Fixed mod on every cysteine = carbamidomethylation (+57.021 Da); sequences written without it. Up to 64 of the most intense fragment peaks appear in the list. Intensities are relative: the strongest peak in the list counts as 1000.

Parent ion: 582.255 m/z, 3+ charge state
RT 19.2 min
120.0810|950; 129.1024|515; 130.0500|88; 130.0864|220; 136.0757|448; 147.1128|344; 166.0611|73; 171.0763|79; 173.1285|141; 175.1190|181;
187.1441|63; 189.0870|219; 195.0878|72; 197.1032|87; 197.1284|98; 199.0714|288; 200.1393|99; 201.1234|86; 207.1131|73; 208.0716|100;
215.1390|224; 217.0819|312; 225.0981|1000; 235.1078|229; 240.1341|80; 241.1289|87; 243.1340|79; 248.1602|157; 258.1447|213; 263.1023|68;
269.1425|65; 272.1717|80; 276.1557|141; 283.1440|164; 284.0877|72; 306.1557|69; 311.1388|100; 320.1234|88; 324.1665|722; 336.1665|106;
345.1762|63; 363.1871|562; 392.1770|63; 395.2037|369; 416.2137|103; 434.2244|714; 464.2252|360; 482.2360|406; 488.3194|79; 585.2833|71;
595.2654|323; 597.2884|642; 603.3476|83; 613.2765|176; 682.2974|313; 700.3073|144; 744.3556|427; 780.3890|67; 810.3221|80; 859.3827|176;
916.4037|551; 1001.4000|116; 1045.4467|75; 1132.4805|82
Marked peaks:
y1: 147.11
y2: 276.16
y3: 363.19
y4: 434.22
y5: 597.29
y6: 744.36
y7: 859.38
y8: 916.40
y9: 1045.45
y10: 1132.48
b2: 225.10
b3: 324.17
b4: 395.20
b5: 482.24
b6: 613.28
b7: 700.31
b10: 1001.40
y1-H2O: 129.10
y1-NH3: 130.09
y2-H2O: 258.14
y3-H2O: 345.18
y4-H2O: 416.21
b3-H2O: 306.16
b5-H2O: 464.23
b6-H2O: 595.27
b7-H2O: 682.30
a2: 197.10
a6: 585.28
internal SE-CO: 189.09
internal SE-H2O: 199.07
internal YA-CO: 207.11
internal SE: 217.08
internal YA: 235.11
internal DF: 263.10
internal FY-CO: 283.14
internal FY: 311.14
internal GDF: 320.12
immonium F: 120.08
immonium Y: 136.08
Ranking:
1. SHVASMSEGDFYASEK, probability 99%
Modifications: none; Elemental formula: C74H109N19O28S; Theoretical neutral mass: 1743.7410 Da; Share of listed intensity explained: 83%; Cleavages seen: 14 of 15; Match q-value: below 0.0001; Protein: Isocitrate dehydrogenase [NADP] (icd, B6EIM0); Protein positions: 173-188; Neutral mass: 1743.743 Da; Stretches of unproven order: S1-H2

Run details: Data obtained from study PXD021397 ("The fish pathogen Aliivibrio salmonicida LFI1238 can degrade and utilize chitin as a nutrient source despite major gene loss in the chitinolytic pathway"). Source species: Aliivibrio salmonicida LFI1238. Sample conditions: strain: LFI1238; medium: minimal medium with 1% beta-chitin as sole carbon source; time: mid-exponential phase. The protease used was trypsin. The mass spectrometer used was Q Exactive, with HCD as the fragmentation method.